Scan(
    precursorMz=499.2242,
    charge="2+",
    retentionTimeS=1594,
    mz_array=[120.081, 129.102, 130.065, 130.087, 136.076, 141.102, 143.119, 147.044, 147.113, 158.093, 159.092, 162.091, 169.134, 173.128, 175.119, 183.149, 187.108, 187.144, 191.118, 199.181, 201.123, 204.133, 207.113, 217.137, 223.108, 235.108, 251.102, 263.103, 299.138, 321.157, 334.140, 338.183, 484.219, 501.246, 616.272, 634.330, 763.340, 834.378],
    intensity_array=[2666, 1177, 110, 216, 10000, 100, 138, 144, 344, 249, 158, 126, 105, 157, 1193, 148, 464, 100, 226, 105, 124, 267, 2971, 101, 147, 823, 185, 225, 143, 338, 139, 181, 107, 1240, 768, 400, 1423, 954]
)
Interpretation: YAFDYYR (near certain)
Chemical formula: C49H60N10O13
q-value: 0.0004
Measured neutral mass: 996.434 Da
Residues the ladder does not order: none
Peak annotations: 120.08: F immonium; 136.08: Y immonium; 158.09: y1-17; 175.12: y1; 207.11: a2; 235.11: b2; 263.10: int. FD; 321.16: y2-17; 334.14: int. AFD; 338.18: y2; 484.22: y3-17; 501.25: y3; 616.27: y4; 763.34: y5; 834.38: y6

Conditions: Proteolysis was carried out with trypsin. Recorded with HCD fragmentation (instrument: Q Exactive HF).